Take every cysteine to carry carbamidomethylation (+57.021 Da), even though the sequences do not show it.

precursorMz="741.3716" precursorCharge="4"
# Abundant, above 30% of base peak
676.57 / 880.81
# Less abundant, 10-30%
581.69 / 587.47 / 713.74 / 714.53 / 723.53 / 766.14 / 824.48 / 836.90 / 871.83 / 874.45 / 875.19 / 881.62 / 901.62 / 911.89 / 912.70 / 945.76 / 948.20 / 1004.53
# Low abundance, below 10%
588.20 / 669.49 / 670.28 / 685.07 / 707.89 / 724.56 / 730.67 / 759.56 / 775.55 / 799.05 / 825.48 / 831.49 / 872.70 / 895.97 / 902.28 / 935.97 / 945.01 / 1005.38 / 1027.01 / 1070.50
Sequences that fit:
1. FLDEYGVSYEPIDIVQHTPTINEFK(+8) (0.85)
2. something else (0.15)
Modifications: a heavy SILAC label on K25; Calculated monoisotopic mass: 2961.4528 Da; Mass error: +1.5 ppm; Intensity explained: 35%; Bond coverage: 6 of 24; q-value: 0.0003; From protein: Uncharacterized protein (NWMN_0775, A0A0H3KF92); Protein positions: 19-43; Taxon: Staphylococcus aureus
Peak assignments:
- y15++, 880.81
- y15+++, 587.47
- y23+++, 901.62
- b7, 824.48
- y13++, 775.55
- y18++, 1070.50
- b7 isotope, 825.48
- y16++, 945.01
- y6, 759.56

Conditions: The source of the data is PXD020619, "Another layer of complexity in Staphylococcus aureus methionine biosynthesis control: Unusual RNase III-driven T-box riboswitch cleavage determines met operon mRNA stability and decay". Material from Staphylococcus aureus subsp. aureus str. Newman was analysed. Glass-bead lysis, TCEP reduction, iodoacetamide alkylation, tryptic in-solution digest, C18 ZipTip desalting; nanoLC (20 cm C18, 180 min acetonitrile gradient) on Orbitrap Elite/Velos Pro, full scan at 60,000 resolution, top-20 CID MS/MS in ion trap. The proteins were cleaved with trypsin. The fragmentation method was CID. Fragment masses are of low resolution, good to about 0.5 m/z.